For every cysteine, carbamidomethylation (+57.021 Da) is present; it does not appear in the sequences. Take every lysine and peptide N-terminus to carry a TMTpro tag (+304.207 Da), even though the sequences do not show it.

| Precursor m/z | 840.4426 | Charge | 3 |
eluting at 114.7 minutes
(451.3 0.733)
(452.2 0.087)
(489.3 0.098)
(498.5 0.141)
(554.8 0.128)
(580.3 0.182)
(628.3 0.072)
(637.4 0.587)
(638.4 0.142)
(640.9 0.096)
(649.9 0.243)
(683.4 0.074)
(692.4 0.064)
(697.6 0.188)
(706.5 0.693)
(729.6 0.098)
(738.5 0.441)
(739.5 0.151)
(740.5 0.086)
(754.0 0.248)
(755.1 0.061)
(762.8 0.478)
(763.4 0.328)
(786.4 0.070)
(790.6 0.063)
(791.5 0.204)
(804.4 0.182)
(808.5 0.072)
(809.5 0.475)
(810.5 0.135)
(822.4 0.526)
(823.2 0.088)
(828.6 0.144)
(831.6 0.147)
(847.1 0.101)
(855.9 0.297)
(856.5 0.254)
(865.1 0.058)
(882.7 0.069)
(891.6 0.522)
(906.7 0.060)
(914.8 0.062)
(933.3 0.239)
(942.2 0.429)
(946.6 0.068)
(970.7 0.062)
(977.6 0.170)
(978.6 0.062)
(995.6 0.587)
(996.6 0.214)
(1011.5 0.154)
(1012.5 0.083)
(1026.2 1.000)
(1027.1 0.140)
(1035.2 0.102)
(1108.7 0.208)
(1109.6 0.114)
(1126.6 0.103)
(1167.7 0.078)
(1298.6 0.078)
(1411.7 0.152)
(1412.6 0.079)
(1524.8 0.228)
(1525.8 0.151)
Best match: SSTPNGYDN(deam)GIIWATWK (strong, 95%)
Modified residues: deamidation on N9 | Chemical formula: C103[13C]14H173N23[15N]4O34 | Mass error: +2.8 ppm | Explained intensity: 77% | Bonds covered: 11 of 16 | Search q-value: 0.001 | Protein: Fibrinogen gamma chain (Fgg, P02680) | Organism: Rattus norvegicus | Residues whose order the peaks leave open: S1-T3, P4-N5, G6-Y7, N9-G10
Peak annotations:
* 1026.2 = b16-H2O²⁺
* 451.3 = y1
* 706.5 = b11²⁺
* 995.6 = y5
* 637.4 = y2
* 891.6 = b14²⁺
* 762.8 = b12²⁺
* 809.5 = y4
* 738.5 = y3
* 942.2 = b15²⁺
* 855.9 = b13²⁺ or y12-H2O²⁺
* 754.0 = b12-H2O²⁺
* 649.9 = b10²⁺
* 1524.8 = b12
* 996.6 = y5 isotope
* 1108.7 = y6
* 791.5 = b5
* 697.6 = y9²⁺ or b11-H2O²⁺
* 580.3 = b3
* 977.6 = y5-H2O
* 1011.5 = b7
* 1411.7 = b11
* 1525.8 = b12 isotope
* 739.5 = y3 isotope
* 638.4 = y2 isotope
* 498.5 = y5²⁺
* 810.5 = y4 isotope
* 554.8 = y6²⁺ or b8-H2O²⁺
* 1109.6 = y6 isotope
* 1126.6 = b8
* 1035.2 = b16²⁺
* 847.1 = b13-H2O²⁺
* 640.9 = b10-H2O²⁺
* 452.2 = y1 isotope
* 1012.5 = b7 isotope
* 1412.6 = b11 isotope
* 1298.6 = b10
* 882.7 = b14-H2O²⁺
* 970.7 = y14²⁺
* 865.1 = y12²⁺

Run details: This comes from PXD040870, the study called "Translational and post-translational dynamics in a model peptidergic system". This sample is of Rattus norvegicus origin. Proteome and phosphoproteome of rat supraoptic nucleus (neuronal cell bodies) and neurointermediate lobe (axonal terminals) were compared between control rats and rats water-deprived for 48 hours. Samples were TMTpro 16-plex labelled, pooled and fractionated by high pH reversed-phase chromatography before LC-MS/MS. Sample conditions: strain: Sprague Dawley; material: supraoptic nucleus (neuronal cell bodies); group: treatments mixed within TMT plex: control and 48 h water deprivation; fraction: 12. Proteins were digested with trypsin. The instrument in this experiment was Orbitrap Fusion Lumos; ions were fragmented by CID. Fragment m/z values are accurate only to about 0.5.